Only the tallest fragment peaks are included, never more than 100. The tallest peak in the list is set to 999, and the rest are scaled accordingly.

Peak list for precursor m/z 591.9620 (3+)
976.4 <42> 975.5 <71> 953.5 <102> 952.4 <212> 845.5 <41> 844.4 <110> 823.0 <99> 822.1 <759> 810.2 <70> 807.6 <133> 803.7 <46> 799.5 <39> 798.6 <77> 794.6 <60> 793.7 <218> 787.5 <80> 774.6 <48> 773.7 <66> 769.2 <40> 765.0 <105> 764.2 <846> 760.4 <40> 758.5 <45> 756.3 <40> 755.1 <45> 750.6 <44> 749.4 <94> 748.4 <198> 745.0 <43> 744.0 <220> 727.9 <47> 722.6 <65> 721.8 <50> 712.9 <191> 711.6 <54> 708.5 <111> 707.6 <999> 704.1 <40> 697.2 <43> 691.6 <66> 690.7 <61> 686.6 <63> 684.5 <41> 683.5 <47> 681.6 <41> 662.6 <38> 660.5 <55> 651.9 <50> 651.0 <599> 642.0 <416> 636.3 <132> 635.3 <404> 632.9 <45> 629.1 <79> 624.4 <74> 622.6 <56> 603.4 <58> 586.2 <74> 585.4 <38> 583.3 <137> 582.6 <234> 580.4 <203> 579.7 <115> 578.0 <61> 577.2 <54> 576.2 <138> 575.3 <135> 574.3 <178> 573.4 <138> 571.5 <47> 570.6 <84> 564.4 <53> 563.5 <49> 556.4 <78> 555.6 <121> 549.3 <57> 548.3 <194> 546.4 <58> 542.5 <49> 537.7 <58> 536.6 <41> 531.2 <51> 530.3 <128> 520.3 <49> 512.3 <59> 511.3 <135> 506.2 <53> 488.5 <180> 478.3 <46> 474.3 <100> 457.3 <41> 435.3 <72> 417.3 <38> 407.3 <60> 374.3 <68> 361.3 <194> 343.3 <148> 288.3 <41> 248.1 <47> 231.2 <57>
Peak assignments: 248.1 (b2) | 361.3 (b3) | 374.3 (y3) | 474.3 (b4) | 488.5 (y8^2) | 511.3 (y4) | 512.3 (y4 iso1) | 576.2 (b10^2) | 603.4 (b5) | 624.4 (y5) | 642.0 (y11-H2O^2) | 651.0 (y11^2) | 707.6 (y12^2) | 764.2 (y13^2) | 787.5 (y6) | 807.6 (y14^2) | 844.4 (y7) | 845.5 (y7 iso1) | 975.5 (y8) | 976.4 (y8 iso1)
Candidates, best first:
1) C(cam)SLLEPVMGYLHAQR [99%]
Backbone bonds with an ion: 11 of 14
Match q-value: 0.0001

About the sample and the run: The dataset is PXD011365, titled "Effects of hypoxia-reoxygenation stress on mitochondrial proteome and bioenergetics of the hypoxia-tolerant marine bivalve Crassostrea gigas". Species: Magallana gigas. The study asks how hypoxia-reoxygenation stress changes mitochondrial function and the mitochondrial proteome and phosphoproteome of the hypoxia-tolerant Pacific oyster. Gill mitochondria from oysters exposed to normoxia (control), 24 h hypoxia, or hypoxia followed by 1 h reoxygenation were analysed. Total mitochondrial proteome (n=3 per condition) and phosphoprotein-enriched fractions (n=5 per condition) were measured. Conditions of this sample: material: gill mitochondria; extract: phosphoprotein-enriched mitochondrial proteins. The digestion used trypsin. MS2 resolution: low (0.5 m/z tolerance).